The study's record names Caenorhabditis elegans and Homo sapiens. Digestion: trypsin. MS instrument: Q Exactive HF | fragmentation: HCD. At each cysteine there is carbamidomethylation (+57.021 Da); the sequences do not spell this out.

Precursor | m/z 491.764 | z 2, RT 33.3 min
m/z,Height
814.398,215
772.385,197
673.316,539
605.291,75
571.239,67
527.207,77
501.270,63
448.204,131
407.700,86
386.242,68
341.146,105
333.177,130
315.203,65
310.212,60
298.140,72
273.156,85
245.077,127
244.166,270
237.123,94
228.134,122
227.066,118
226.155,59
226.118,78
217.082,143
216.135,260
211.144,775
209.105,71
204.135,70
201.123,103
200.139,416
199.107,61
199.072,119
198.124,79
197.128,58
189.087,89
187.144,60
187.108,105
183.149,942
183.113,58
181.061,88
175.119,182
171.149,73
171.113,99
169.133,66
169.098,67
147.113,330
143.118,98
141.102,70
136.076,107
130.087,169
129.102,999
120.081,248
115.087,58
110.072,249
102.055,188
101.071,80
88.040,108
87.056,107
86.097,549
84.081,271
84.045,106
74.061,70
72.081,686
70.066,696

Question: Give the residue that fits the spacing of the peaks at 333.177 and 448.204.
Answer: Subtraction gives 115.027, which matches the residue mass of aspartate (D) (115.027).

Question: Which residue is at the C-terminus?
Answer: Lysine, symbol K.

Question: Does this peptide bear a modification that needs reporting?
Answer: The answer is no.

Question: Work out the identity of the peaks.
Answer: immonium P at 70.066, immonium V at 72.081, immonium E-H2O at 84.045, immonium K-NH3 at 84.081, immonium L/I at 86.097, immonium D at 88.040, immonium Q at 101.071, immonium E at 102.055, y1-H2O at 129.102, y1-NH3 at 130.087, y1 at 147.113, internal VP-CO at 169.133, a2 at 183.149, internal VP at 197.128, internal PQ-CO at 198.124, b2 at 211.144, internal PQ at 226.118, b3 at 310.212, y3 at 333.177, internal PQD at 341.146, y4 at 448.204, internal PQDGE at 527.207, y6 at 673.316, y7 at 772.385

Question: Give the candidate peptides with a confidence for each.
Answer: PIVPQDGEK (very strong)